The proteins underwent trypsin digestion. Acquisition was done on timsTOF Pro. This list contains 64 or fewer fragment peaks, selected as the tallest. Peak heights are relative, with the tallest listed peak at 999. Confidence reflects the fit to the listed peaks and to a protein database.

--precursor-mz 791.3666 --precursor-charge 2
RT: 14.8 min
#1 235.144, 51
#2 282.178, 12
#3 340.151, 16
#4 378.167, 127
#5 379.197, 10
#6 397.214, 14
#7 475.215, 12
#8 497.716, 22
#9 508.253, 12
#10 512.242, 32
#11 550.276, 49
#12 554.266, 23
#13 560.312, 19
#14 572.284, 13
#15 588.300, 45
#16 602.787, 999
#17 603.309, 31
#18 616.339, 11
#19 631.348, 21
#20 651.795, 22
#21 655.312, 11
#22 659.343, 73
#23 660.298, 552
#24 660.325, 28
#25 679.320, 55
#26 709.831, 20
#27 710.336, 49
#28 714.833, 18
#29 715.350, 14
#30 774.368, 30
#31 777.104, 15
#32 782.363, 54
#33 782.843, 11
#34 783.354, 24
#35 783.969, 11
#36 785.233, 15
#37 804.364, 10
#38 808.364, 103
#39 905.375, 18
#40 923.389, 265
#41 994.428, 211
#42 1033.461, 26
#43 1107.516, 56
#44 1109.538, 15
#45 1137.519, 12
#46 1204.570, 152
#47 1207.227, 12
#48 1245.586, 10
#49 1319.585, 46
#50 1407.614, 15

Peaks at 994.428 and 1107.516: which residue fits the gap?
Here the gap is 113.088, a match for leucine or isoleucine (L/I) with its residue mass of 113.084.

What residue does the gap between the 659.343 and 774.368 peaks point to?
Spacing 115.025 -> aspartate (D), residue mass 115.027.

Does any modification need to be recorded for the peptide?
Yes (carbamidomethylation on C11).

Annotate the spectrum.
{"235.14": "a2", "378.17": "b3", "475.22": "b4", "497.72": "y8^2+", "550.28": "y4", "554.27": "y9^2+", "560.31": "a5", "588.30": "b5", "602.79": "y10^2+", "631.35": "a6", "651.80": "y11-NH3^2+", "659.34": "b6", "660.30": "y11^2+", "679.32": "y5", "709.83": "y12^2+", "774.37": "b7", "782.36": "parent-H2O^2+", "782.84": "parent-NH3^2+", "808.36": "y6", "905.38": "y7-H2O", "923.39": "y7", "994.43": "y8", "1107.52": "y9", "1204.57": "y10", "1319.59": "y11", "1407.61": "b12"}

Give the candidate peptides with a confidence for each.
YVDPLADEESC(+57.02)KR
Reliability: secure, 99%